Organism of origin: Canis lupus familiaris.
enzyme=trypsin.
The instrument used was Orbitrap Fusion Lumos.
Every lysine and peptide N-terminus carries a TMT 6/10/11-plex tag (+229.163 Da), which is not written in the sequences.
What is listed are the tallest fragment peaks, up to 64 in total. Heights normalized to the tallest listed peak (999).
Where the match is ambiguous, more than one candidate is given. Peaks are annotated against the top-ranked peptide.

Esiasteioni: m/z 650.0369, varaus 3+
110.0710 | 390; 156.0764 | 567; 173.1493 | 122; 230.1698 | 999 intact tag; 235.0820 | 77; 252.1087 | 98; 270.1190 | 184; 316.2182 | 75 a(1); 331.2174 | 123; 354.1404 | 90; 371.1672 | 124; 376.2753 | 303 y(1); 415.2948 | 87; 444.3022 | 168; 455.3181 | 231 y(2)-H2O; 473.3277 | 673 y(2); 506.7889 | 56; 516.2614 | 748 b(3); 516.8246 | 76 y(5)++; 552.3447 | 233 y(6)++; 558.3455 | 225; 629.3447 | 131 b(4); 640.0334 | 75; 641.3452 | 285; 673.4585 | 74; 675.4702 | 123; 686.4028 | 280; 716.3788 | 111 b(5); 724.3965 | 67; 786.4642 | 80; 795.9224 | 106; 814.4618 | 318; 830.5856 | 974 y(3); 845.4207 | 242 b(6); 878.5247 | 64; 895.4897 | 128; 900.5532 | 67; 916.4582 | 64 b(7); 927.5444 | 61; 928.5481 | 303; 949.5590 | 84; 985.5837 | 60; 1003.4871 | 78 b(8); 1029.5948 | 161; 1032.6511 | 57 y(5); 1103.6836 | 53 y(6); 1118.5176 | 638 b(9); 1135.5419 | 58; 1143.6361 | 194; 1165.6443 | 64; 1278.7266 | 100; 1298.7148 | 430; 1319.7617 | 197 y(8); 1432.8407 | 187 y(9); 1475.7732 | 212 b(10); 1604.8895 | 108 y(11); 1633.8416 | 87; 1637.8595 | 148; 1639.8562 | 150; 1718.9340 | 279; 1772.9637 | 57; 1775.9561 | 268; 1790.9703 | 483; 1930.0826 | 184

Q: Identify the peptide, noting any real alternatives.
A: NGDISEASDKPK
Conf.: confident

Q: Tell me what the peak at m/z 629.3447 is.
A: m/z 629.3447 is assigned as b(4), that is, the first 4 residues (NGDI), charge 1+.

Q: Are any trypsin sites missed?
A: None.

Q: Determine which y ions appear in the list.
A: y1, y2, y3, y5, y6, y8, y9 and y11.

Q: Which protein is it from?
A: Survival motor neuron protein (SMN1, O02771), residues 51 to 62 (shared; other genes: 2).